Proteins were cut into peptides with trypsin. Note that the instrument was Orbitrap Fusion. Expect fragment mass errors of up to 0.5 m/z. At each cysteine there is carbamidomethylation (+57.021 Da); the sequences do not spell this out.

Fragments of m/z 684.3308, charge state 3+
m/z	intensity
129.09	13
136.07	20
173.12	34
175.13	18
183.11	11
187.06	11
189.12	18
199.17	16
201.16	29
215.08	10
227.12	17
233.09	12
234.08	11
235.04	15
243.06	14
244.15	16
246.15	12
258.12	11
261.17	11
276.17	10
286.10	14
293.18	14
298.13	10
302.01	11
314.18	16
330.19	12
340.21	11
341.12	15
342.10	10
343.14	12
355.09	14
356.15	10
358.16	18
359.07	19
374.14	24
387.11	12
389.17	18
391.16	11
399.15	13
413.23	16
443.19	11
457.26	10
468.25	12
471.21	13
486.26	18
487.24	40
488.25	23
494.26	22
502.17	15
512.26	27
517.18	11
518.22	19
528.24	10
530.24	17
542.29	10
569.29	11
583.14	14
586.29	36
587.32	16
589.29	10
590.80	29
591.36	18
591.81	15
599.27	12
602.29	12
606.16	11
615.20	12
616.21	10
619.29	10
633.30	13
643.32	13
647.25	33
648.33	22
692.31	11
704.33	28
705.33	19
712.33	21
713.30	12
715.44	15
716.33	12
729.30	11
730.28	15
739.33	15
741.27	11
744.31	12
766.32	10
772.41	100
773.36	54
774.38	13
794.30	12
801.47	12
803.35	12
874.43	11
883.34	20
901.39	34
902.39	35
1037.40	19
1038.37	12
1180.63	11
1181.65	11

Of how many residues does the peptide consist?
The peptide is 17 residues long.

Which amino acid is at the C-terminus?
Arginine, symbol R.

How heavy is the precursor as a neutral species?
2049.971 Da, which is the difference m/z − 1.00728 multiplied by 3.

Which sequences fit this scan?
  M(+15.99)IQEEFQDLEGEVLQAR	0.99

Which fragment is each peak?
175.13 (y1), 233.09 (a2), 243.06 (b2-H2O), 246.15 (y2), 261.17 (b2), 374.14 (y3), 389.17 (b3), 487.24 (y4), 518.22 (b4), 569.29 (y5-NH3), 586.29 (y5), 587.32 (y5 isotope), 619.29 (a5), 647.25 (b5), 715.44 (y6), 766.32 (a6), 772.41 (y7), 773.36 (y7 isotope), 794.30 (b6), 901.39 (y8), 1037.40 (b8), 1038.37 (b8 isotope)

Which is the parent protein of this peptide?
Transcription termination/antitermination protein NusA (nusA, Q10XM1), residues 143 to 159.

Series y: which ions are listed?
y1, y2, y3, y4, y5, y6, y7 and y8.

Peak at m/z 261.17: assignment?
The ion observed at m/z 261.17 is b2. It represents the first 2 residues (MI), charge 1+.

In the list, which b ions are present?
b2, b3, b4, b5, b6 and b8.